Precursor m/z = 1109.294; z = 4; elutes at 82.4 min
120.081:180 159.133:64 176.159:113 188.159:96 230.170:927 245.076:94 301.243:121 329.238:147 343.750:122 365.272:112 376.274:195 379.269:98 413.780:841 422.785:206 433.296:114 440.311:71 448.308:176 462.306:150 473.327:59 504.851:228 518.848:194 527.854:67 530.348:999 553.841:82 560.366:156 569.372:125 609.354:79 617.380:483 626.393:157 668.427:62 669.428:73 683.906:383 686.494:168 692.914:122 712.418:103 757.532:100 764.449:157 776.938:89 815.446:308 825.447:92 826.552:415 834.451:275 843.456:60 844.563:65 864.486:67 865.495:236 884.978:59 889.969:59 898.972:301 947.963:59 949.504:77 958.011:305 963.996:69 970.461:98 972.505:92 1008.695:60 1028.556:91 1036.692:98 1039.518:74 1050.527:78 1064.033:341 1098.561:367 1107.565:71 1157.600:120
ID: (tmt)-VK(tmt)AS(ph)PITNDGEDEFVPS(ph)DGLDK(tmt)DEYTFSPGK(tmt) (95%)
Modified residues: a TMT 6/10/11-plex tag on the N-terminus, a TMT 6/10/11-plex tag on K2, phosphorylation on S4, phosphorylation on S17, a TMT 6/10/11-plex tag on K22 and a TMT 6/10/11-plex tag on K31; Chemical formula: C179[13C]16H303N39[15N]4O69P2; Theoretical neutral mass: 4433.1416 Da; Intensity explained: 75%; Observed mass: 4433.147 Da
Assigned peaks:
376.274	y1
433.296	y2
530.348	y3
617.380	y4
764.449	y5
865.495	y6
1028.556	y7
1157.600	y8
815.446	y10++
958.011	y13++
329.238	b1
686.494	b2
343.750	b2++
757.532	b3
379.269	b3++
947.963	b13++
949.504	y13-NH3++
1098.561	y16-H3PO4++
826.552	b4-H3PO4
413.780	b4-H3PO4++
462.306	b5-H3PO4++
1036.692	b6-H3PO4
518.848	b6-H3PO4++
569.372	b7-H3PO4++
609.354	b7-H2O++
626.393	b8-H3PO4++
683.906	b9-H3PO4++
712.418	b10-H3PO4++
776.938	b11-H3PO4++
834.451	b12-H3PO4++
898.972	b13-H3PO4++
972.505	b14-H3PO4++
301.243	a1
245.076	internal ED
120.081	immonium F
230.170	intact tag

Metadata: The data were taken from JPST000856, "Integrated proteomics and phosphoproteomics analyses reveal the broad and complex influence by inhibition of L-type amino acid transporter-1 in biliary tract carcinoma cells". Species of origin: Homo sapiens. Sample conditions: strain: KKU-213; material: biliary tract cancer cells; extract: IMAC phosphopeptide enrichment. Proteolysis was carried out with trypsin. Acquisition was done on Q Exactive.